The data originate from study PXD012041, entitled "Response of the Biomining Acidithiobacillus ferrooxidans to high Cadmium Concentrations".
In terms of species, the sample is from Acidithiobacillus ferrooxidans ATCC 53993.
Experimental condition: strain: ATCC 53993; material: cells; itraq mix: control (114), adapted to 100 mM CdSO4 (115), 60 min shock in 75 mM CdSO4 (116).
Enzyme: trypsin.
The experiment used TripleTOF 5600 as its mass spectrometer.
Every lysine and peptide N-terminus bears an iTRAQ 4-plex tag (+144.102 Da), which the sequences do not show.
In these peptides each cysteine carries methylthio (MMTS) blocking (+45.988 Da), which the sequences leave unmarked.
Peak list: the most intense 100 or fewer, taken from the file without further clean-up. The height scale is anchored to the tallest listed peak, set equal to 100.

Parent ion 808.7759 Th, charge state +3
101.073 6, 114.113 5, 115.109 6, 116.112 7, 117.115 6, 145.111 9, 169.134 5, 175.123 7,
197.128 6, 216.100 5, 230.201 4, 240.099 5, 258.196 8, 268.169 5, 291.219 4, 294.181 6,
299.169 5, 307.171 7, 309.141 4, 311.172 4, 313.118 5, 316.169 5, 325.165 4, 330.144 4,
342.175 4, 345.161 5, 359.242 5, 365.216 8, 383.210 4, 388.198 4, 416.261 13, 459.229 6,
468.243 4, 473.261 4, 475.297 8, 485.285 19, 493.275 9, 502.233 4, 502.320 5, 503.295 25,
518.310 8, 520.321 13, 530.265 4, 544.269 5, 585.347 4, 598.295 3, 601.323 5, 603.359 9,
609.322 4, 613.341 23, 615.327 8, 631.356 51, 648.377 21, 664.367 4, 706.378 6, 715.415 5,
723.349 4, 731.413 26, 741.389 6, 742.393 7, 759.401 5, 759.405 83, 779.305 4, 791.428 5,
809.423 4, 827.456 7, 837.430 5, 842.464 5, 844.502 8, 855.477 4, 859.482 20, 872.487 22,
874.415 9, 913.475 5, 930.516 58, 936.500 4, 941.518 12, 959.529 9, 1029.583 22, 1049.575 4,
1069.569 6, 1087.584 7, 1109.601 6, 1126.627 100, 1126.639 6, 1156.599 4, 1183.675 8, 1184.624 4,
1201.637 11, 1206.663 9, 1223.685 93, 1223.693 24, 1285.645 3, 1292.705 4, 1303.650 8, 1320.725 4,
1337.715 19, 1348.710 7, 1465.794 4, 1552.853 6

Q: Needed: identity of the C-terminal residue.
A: R = arginine.

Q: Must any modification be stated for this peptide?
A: No, there is none to report.

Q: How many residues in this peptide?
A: 21 residues.

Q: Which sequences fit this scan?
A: ITGSQQISQNPPVAQVNMVIR (prob. 0.99)

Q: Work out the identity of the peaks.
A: 518.310 = y4, 731.413 = y6 +VN, 859.482 = y7 +Q, 930.516 = y8 +A, 1029.583 = y9 +V, 1126.639 = y10 +P, 1223.693 = y11 +P, 1337.715 = y12 +N, 1465.794 = y13 +Q, 258.196 = b1 +I, 359.242 = b2 +T, 416.261 = b3 +G, 503.295 = b4 +S, 631.356 = b5 +Q, 759.405 = b6 +Q, 872.487 = b7 +I, 959.529 = b8 +S, 1087.584 = b9 +Q, 1201.637 = b10 +N, 615.327 = y5-NH3, 842.464 = y7-NH3, 1109.601 = y10-NH3, 1206.663 = y11-NH3, 1320.725 = y12-NH3, 485.285 = b4-H2O, 613.341 = b5-H2O, 741.389 = b6-H2O, 742.393 = b6-NH3, 855.477 = b7-NH3, 941.518 = b8-H2O, 1069.569 = b9-H2O, 230.201 = a1, 475.297 = a4, 603.359 = a5, 844.502 = a7, 169.134 = internal PV-CO, 197.128 = internal PV, 294.181 = internal PPV, 299.169 = internal VAQ, 342.175 = internal QVN, 345.161 = internal VNM, 365.216 = internal PPVA, 493.275 = internal PPVAQ, 145.111 = whole tag, 114.113 = tag reporter, 115.109 = tag reporter, 116.112 = tag reporter, 117.115 = tag reporter

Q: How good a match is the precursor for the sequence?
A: The error is -0.7 ppm, given a calculated m/z of 808.7765.

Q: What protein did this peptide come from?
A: ABC transporter substrate-binding protein (DN052_07395, A0A2W1K7W3), residues 118 to 138 (shared; other genes: 1).